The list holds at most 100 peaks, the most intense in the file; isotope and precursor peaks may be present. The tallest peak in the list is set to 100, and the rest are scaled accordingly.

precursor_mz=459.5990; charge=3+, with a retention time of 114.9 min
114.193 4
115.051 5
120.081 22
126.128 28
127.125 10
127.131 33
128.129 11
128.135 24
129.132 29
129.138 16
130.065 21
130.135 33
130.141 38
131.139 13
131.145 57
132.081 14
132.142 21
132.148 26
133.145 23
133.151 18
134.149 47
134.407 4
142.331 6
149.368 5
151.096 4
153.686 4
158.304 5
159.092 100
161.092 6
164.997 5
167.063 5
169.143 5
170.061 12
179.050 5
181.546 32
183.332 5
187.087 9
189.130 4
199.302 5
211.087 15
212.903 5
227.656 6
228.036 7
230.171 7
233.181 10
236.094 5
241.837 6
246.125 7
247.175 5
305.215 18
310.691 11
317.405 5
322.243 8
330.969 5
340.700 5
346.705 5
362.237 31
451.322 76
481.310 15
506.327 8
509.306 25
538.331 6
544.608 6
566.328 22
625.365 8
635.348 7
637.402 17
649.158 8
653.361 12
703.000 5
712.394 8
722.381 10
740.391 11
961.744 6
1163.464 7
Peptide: (+304.21)-GFGSSWK(+304.21)
Match probability: 99%
Mods: a TMTpro tag on the N-terminus and a TMTpro tag on K7 | Elemental formula: C52[13C]14H99N11[15N]4O16 | Precursor error: +0.5 ppm | Explained intensity: 73% | Bond coverage: 6 of 6 | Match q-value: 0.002 | Measured neutral mass: 1375.775 Da
Peak annotations: {"451.322": "y1", "637.402": "y2", "362.237": "b1", "509.306": "b2", "566.328": "b3", "653.361": "b4", "740.391": "b5", "310.691": "y2-NH3^2+", "635.348": "b4-H2O", "722.381": "b5-H2O", "481.310": "a2", "538.331": "a3", "625.365": "a4", "712.394": "a5", "120.081": "immonium F", "159.092": "immonium W", "305.215": "cleaved tag", "126.128": "tag reporter", "127.125": "tag reporter", "127.131": "tag reporter", "128.129": "tag reporter", "128.135": "tag reporter", "129.132": "tag reporter", "129.138": "tag reporter", "130.135": "tag reporter", "130.141": "tag reporter", "131.139": "tag reporter", "131.145": "tag reporter", "132.142": "tag reporter", "132.148": "tag reporter", "133.145": "tag reporter", "133.151": "tag reporter", "134.149": "tag reporter"}

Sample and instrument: The sample was taken from Mus musculus. For digestion, trypsin was used. The data come from Orbitrap Fusion.